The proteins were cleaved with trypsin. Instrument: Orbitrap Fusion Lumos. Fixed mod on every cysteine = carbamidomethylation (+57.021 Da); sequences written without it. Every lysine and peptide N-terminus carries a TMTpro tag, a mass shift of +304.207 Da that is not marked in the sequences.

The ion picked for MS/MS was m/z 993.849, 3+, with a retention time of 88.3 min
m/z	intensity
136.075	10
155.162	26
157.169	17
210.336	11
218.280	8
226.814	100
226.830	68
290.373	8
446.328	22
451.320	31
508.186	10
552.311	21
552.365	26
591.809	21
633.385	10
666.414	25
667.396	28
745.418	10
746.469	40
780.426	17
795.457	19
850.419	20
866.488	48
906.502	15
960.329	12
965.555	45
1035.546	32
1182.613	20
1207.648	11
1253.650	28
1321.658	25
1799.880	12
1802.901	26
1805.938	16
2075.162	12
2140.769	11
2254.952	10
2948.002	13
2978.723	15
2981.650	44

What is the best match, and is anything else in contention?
{"TNLLCEFAFNNAESVVAQDTK": "99%"}

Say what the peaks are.
y_5+ = 866.488, y_6+ = 965.555, b_4+ = 746.469, b_6+ = 1035.546, y_1+ = 451.320, y_3+ = 667.396, b_8+ = 1253.650, y_2+ = 552.365, b_7+ = 1182.613, y_4+ = 795.457, b_5+ = 906.502, b_3+ = 633.385, CEFA internal = 508.186

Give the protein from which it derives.
Transporter (Bd0260, Q6MR39), residues 191 to 211.

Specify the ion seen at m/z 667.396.
The ion y_3+ accounts for m/z 667.396: the last 3 residues (DTK), charge 1+.

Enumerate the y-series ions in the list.
y1, y2, y3, y4, y5 and y6.